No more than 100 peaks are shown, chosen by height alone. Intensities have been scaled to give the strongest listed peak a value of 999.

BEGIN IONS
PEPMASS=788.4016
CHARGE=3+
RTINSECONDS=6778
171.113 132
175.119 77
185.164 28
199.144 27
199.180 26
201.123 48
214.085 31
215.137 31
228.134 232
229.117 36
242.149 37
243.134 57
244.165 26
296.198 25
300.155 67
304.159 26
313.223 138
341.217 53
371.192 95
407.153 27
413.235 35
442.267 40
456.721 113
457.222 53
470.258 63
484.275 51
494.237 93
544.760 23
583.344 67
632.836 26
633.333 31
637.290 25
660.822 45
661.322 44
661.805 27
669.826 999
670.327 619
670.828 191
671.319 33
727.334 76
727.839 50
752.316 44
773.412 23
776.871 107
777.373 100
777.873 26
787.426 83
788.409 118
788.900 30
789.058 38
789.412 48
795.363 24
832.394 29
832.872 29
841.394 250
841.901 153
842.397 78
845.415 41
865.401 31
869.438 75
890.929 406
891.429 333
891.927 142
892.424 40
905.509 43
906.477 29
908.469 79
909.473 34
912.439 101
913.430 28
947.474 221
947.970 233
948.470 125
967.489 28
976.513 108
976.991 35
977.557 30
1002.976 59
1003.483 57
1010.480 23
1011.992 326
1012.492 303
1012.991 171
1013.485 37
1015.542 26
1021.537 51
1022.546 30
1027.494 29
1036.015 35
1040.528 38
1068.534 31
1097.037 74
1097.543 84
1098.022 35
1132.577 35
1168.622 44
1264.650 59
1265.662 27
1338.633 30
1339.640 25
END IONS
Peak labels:
mz,ion
171.11,b2
175.12,y1
201.12,int VE-CO
215.14,int TL
228.13,b3
229.12,int VE
242.15,int AGI
243.13,int IE
300.16,int GIE
313.22,a4
341.22,b4
371.19,int AGIE
442.27,a5
456.72,y7^2
457.22,y7^2+i
470.26,b5
494.24,y4
583.34,b6
660.82,y11-H2O^2
661.32,y11-H2O^2+i
669.83,y11^2
670.33,y11^2+i
670.83,y11^2+2i
727.33,y12^2
727.84,y12^2+i
776.87,y13^2
777.37,y13^2+i
777.87,y13^2+2i
832.39,y14-H2O^2
832.87,y14-NH3^2
841.39,y14^2
841.90,y14^2+i
842.40,y14^2+2i
890.93,y15^2
891.43,y15^2+i
891.93,y15^2+2i
892.42,y15^2+3i
912.44,y7
947.47,y16^2
947.97,y16^2+i
948.47,y16^2+2i
1002.98,y17-H2O^2
1003.48,y17-H2O^2+i
1011.99,y17^2
1012.49,y17^2+i
1012.99,y17^2+2i
1013.49,y17^2+3i
1068.53,y18^2
1097.04,y19^2
1097.54,y19^2+i
1132.58,y20^2
1338.63,y11
1339.64,y11+i
Candidate: VAGIEIVEVDPTLDFRDMTSR
How sure: confident
PTMs: none
Chemical formula: C102H167N27O35S
Theoretical neutral mass: 2362.1839 Da
Share of listed intensity explained: 79%
Bonds covered: 13 of 20
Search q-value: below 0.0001
Source protein: Formimidoylglutamase (BATR1942_17730, A0ABM5M2T2)
Location: 280-300
Protein's organism: Bacillus atrophaeus
Residues whose order the peaks leave open: P11-D14, F15-D17, M18-S20

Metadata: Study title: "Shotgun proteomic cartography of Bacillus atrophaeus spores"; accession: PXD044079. Sampled organism(s): Bacillus atrophaeus ATCC 9372. Sample details: strain: ATCC 9372; material: spores; extract: SDS-PAGE single band, trypsin digest. Peptides were produced with trypsin as the protease. The experiment used Q Exactive HF as its mass spectrometer.